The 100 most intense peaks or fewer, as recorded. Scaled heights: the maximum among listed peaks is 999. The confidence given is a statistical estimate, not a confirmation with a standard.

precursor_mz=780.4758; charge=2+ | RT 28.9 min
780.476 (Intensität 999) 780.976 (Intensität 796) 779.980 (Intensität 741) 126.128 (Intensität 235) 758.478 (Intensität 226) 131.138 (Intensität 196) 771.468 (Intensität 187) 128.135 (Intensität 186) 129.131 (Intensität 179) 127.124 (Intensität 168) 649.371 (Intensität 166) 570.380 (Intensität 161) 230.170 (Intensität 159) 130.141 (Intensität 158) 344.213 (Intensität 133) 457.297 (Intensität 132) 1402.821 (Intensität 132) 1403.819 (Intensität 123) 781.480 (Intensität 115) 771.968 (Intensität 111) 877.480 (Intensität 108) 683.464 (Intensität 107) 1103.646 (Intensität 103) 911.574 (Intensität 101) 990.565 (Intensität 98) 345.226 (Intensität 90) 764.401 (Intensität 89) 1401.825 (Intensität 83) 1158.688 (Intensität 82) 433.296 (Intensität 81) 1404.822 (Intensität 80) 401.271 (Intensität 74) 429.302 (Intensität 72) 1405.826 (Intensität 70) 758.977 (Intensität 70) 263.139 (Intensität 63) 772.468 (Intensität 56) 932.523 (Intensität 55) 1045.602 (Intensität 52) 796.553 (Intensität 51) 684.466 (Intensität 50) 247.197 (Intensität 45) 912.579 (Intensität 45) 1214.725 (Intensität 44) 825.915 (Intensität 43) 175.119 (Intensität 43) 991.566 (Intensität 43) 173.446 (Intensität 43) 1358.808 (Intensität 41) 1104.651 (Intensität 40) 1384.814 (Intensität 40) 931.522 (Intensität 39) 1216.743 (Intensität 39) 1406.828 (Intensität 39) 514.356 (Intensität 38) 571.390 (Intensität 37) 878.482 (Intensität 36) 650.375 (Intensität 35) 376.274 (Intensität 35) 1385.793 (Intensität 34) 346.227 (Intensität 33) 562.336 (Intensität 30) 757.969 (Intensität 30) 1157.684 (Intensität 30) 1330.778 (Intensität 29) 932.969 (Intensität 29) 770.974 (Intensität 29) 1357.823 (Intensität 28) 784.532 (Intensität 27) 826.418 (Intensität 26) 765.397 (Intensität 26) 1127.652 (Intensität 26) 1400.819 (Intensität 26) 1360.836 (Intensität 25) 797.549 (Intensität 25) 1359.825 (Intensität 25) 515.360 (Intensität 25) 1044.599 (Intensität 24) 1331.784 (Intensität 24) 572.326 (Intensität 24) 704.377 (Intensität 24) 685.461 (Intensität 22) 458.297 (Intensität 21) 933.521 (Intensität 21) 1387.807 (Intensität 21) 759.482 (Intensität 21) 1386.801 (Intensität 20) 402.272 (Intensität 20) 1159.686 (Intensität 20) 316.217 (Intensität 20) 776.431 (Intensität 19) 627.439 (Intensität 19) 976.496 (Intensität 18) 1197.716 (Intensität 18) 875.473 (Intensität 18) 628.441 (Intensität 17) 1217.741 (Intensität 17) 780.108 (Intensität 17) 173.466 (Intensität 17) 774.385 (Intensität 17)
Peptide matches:
* [TMT6plex]-NILLLDSEGK[TMT6plex]: almost certain, 99%
Cleavages seen: 9 of 9
Assignments:
* 376.274 = y1
* 433.296 = y2
* 562.336 = y3
* 649.371 = y4
* 764.401 = y5
* 877.480 = y6
* 990.565 = y7
* 1103.646 = y8
* 1216.743 = y9
* 344.213 = b1
* 457.297 = b2
* 570.380 = b3
* 683.464 = b4
* 796.553 = b5
* 911.574 = b6
* 1127.652 = b8
* 316.217 = a1
* 429.302 = a2
* 771.468 = parent-18^2
* 780.476 = parent^2
* 230.170 = tag ion
* 126.128 = reporter ion
* 127.124 = reporter ion
* 128.135 = reporter ion
* 129.131 = reporter ion
* 130.141 = reporter ion
* 131.138 = reporter ion
* 458.297 = b2 isotope
* 650.375 = y4 isotope
* 684.466 = b4 isotope
* 771.968 = parent-18^2 isotope
* 772.468 = parent-18^2 2nd isotope
* 780.976 = parent^2 isotope
* 781.480 = parent^2 2nd isotope
* 878.482 = y6 isotope
* 912.579 = b6 isotope
* 991.566 = y7 isotope
* 1104.651 = y8 isotope
* 1217.741 = y9 isotope

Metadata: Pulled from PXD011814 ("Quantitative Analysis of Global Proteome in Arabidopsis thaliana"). Organism of origin: Arabidopsis thaliana. Quantitative proteomics of Arabidopsis thaliana seedlings comparing the gr1 mutant with wild type. Samples were TMT 6-plex labelled, pooled and fractionated by high pH reverse-phase HPLC, so each run is one fraction of the mixed sample. Experimental condition: material: seedling. Proteolytic enzyme: trypsin. The mass spectrometer used was Q Exactive, with HCD as the fragmentation method.